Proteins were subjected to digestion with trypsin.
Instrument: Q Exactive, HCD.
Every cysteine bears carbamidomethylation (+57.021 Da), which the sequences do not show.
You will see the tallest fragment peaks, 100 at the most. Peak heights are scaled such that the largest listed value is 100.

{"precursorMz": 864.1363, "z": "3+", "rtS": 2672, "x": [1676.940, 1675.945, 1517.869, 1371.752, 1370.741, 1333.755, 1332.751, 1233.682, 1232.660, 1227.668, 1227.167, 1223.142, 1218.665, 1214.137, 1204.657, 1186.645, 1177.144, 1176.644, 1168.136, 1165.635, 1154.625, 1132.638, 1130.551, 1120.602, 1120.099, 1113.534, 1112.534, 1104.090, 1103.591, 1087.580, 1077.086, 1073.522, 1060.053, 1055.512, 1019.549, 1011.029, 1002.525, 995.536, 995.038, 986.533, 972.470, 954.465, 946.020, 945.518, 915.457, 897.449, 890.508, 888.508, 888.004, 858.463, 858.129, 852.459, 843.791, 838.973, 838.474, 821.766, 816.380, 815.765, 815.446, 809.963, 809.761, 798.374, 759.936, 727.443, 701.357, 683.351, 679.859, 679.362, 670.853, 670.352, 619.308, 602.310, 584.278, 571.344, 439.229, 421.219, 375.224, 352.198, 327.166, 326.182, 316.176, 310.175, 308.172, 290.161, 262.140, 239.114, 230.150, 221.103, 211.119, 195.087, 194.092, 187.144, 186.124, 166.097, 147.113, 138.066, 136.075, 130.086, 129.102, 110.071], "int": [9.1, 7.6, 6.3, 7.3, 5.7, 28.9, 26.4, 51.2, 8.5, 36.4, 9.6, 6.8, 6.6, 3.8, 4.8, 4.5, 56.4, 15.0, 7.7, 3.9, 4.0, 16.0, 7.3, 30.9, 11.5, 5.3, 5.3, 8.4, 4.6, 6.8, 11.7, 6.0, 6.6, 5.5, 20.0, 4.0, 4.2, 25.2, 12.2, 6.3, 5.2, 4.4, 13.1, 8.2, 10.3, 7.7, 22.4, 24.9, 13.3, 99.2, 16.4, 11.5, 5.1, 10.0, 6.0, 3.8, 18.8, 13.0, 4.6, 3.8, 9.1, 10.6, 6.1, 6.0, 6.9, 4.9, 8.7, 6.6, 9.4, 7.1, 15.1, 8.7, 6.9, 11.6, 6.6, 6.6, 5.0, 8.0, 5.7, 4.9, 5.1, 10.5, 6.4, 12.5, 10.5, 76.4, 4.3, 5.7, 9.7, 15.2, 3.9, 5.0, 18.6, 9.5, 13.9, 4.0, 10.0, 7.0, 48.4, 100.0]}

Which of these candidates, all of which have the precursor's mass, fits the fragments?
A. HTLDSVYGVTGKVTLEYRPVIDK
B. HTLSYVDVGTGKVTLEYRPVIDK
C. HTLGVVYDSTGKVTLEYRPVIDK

Selected: B, HTLSYVDVGTGKVTLEYRPVIDK. In terms of matched b and y ions, the counts are 24 for A, 29 for B and 21 for C.

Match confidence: 99%
Assigned peaks:
110.071: imm H
129.102: y1-H2O+
130.086: y1-NH3+
136.075: imm Y
147.113: y1+
186.124: GK internal
211.119: a2+
221.103: b2-H2O+
239.114: b2+
262.140: y2+
352.198: b3+
375.224: y3+
421.219: b4-H2O+
439.229: b4+
571.344: y5+
584.278: b5-H2O+
670.352: b13-H2O++
670.853: b13-H2O++ isotope
679.362: b13++
679.859: b13++ isotope
683.351: b6-H2O+
701.357: b6+
727.443: y6+
798.374: b7-H2O+
809.963: y14++
816.380: b7+
838.474: y15++
838.973: y15++ isotope
858.129: precursor-H2O+++
858.463: precursor-NH3+++
888.004: y16++
888.508: y16++ isotope
890.508: y7+
897.449: b8-H2O+
915.457: b8+
945.518: y17++
946.020: y17++ isotope
954.465: b9-H2O+
972.470: b9+
986.533: y18-NH3++
1002.525: y8-NH3+
1019.549: y8+
1055.512: b10-H2O+
1073.522: b10+
1112.534: b11-H2O+
1113.534: b11-H2O+ isotope
1120.099: y20++
1130.551: b11+
1132.638: y9+
1168.136: y21-NH3++
1176.644: y21++
1214.137: b22-NH3++
1227.167: y22++
1233.682: y10+
1332.751: y11+
1333.755: y11+ isotope
1517.869: y13+
1675.945: y15+
1676.940: y15+ isotope